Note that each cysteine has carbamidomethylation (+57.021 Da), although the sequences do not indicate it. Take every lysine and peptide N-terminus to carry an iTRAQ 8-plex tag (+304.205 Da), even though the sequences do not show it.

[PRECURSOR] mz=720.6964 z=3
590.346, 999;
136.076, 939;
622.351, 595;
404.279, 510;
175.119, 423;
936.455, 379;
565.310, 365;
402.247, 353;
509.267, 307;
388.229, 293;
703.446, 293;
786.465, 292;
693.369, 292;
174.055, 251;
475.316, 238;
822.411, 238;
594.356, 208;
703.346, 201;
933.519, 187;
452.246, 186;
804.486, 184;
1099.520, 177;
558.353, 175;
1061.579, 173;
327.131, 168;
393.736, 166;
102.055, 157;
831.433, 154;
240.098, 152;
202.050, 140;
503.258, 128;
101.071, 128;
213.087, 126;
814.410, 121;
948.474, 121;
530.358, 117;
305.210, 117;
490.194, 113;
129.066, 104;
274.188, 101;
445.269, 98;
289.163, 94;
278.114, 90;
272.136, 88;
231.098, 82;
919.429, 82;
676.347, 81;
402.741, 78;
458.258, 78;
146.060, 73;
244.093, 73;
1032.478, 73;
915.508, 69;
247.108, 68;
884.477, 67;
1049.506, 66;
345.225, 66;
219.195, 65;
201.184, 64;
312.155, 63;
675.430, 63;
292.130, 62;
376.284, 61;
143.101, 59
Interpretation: VADLTEQYNEQYGAVR
Confidence in the match: high, 99%
Calculated monoisotopic mass: 2159.0802 Da | Precursor error: -5.9 ppm | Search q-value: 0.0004 | Protein: RCG48334, isoform CRA_b (Rbm4, A6HYZ0) | Location: 183-198 | Neutral mass: 2159.067 Da | Order not shown by the fragments: L4-T5
Peak assignments:
immonium Q	101.071
immonium E	102.055
internal GA	129.066
immonium Y	136.076
y1	175.119
internal TE-H2O	213.087
internal TE	231.098
internal NE	244.093
y2	274.188
internal YN	278.114
internal QY	292.130
cleaved tag	305.210
y3	345.225
a1	376.284
y4	402.247
b1	404.279
b2	475.316
y5	565.310
b3	590.346
y6-NH3	676.347
y6	693.369
b5-H2O	786.465
b5	804.486
y7	822.411
b6-H2O	915.508
y8-NH3	919.429
b6	933.519
y8	936.455
b7	1061.579
y9	1099.520

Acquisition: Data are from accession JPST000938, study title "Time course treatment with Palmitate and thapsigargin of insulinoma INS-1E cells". Taxonomy: Rattus rattus. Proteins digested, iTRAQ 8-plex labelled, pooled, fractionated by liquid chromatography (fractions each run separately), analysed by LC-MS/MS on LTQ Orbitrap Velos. Digested with trypsin. The mass spectrometer used was LTQ Orbitrap Velos, with HCD as the fragmentation method.